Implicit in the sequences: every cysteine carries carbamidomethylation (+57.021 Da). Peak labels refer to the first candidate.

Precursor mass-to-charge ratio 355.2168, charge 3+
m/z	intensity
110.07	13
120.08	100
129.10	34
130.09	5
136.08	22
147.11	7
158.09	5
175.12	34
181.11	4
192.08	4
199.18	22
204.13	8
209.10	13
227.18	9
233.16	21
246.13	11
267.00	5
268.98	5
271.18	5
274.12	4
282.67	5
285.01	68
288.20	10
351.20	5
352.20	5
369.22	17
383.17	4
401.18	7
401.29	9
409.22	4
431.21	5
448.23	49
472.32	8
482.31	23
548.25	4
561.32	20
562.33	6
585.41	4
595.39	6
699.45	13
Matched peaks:
175.12,y1 +R
288.20,y2 +L
401.29,y3 +L
472.32,y4 +A
585.41,y5 +I
699.45,y6 +N
158.09,y1-NH3
271.18,y2-NH3
129.10,a2
110.07,imm. H
Putative peptide: GVAHNIALLR (prob. 99%)
Mods: none; Precursor mass error: -1.2 ppm; Cleavages seen: 6 of 9; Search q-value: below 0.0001; Protein match: Propionyl-CoA carboxylase subunit alpha (PCCA, A0A5F9DGI6); Protein positions: 477-486; Taxon: Oryctolagus cuniculus; Measured neutral mass: 1062.629 Da

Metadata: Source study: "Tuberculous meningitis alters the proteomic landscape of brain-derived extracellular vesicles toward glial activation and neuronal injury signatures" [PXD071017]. The sample analysed here came from Oryctolagus cuniculus. Sample details: material: brain-derived extracellular vesicles. Proteins were subjected to digestion with trypsin. Spectrometer: Orbitrap Exploris 240.